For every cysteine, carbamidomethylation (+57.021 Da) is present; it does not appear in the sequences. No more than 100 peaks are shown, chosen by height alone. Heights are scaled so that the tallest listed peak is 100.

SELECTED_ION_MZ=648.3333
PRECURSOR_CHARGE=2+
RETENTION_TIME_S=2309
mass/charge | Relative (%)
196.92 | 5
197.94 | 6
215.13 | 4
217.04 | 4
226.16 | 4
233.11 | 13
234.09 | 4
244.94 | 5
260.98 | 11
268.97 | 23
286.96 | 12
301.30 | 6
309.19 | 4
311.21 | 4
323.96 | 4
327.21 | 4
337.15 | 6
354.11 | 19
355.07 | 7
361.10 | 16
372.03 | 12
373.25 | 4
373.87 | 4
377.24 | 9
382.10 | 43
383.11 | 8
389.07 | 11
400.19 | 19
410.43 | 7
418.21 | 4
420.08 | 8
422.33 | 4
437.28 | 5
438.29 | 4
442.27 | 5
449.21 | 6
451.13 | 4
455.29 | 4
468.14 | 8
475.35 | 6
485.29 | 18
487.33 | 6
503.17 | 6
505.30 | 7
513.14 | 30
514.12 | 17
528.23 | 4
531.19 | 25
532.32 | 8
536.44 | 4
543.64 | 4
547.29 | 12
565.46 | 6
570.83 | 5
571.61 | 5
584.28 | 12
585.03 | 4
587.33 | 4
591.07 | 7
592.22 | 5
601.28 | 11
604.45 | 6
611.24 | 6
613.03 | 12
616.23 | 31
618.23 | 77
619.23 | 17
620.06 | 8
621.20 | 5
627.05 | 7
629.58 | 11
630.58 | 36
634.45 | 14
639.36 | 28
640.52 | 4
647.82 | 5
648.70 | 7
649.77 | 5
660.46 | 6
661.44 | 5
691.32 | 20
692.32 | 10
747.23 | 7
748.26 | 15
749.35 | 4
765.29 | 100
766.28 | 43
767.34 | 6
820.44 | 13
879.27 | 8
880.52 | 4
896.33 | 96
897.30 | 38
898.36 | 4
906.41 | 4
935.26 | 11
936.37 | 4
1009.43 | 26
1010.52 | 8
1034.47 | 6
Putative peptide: AGGTIMFSNNKR
Estimated confidence: 0.99
Could also be: none
Theoretical neutral mass: 1294.6452 Da | Precursor mass error: +5.3 ppm | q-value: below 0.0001 | Species: Escherichia coli | Precursor neutral mass: 1294.652 Da | Order not shown by the fragments: A1-G2, G3-T4, S8-N9, N10-R12
Peak labels:
765.29 y(6)
896.33 y(7)
618.23 y(5)
766.28 y(6) M+1
382.10 b(5)-H2O
897.30 y(7) M+1
513.14 b(6)-H2O or y(4)-H2O
639.36 precursor-H2O++
1009.43 y(8)
531.19 y(4) or b(6)
268.97 b(4)-H2O
400.19 b(5) or y(3)-NH3
619.23 y(5) M+1
584.28 y(10)++
286.96 b(4)
601.28 y(5)-NH3
879.27 b(9)
1010.52 y(8) M+1
503.17 a(6)

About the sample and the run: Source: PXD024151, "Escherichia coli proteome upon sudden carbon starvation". The sample analysed here came from Escherichia coli. The study compares the proteome of Escherichia coli in exponential growth in LB with cells that were suddenly shifted to carbon-free M9 salts for 4 hours. Each condition has two biological replicates, analysed label-free. Sample details: material: cells. The proteins had been digested by trypsin. Acquisition details: instrument LTQ Orbitrap Elite, fragmentation CID. MS2 resolution: low (0.5 m/z tolerance).